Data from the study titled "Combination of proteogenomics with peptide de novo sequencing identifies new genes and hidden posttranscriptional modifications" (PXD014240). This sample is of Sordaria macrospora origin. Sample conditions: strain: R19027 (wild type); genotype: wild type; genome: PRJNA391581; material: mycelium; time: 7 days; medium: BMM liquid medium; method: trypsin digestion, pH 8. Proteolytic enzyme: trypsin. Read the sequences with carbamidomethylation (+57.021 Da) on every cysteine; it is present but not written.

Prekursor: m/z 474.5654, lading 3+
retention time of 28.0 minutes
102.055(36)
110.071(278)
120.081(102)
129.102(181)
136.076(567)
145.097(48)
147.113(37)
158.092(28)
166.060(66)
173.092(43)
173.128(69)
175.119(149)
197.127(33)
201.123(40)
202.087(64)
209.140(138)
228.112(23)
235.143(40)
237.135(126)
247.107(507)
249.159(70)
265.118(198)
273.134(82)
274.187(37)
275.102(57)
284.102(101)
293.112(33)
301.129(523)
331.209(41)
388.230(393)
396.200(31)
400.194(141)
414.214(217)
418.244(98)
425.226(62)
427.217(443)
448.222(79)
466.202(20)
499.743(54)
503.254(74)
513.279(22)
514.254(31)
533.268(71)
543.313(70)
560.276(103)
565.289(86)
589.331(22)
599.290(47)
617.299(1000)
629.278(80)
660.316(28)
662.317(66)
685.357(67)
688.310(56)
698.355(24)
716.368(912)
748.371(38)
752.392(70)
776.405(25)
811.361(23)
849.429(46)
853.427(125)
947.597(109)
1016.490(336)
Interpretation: EYLYHVGGDGGVR 99%
Mods: none
Molecular formula: C63H92N18O20
Calculated monoisotopic mass: 1420.6735 Da
Error: +0.6 ppm
Intensity explained: 72%
Protein: Elongator complex protein 6 (SMACR_05411, A0A8S8ZNH0)
Residues: 364-376
Order taken from the database: E1-Y2
Peaks accounted for:
102.055: a1
110.071: imm H
136.076: imm Y
158.092: y1-NH3
175.119: y1
209.140: HV-CO internal
237.135: HV internal
265.118: a2
273.134: YH-CO internal
274.187: y2
275.102: b2-H2O
293.112: b2
301.129: YH internal
331.209: y3
388.230: y4
400.194: YHV internal
414.214: LYH internal
427.217: y9++
499.743: y10-H2O++
503.254: y5
513.279: LYHV internal
560.276: y6
565.289: y11++
599.290: y7-H2O
617.299: y7
688.310: b5-H2O
698.355: y8-H2O
716.368: y8
853.427: y9
1016.490: y10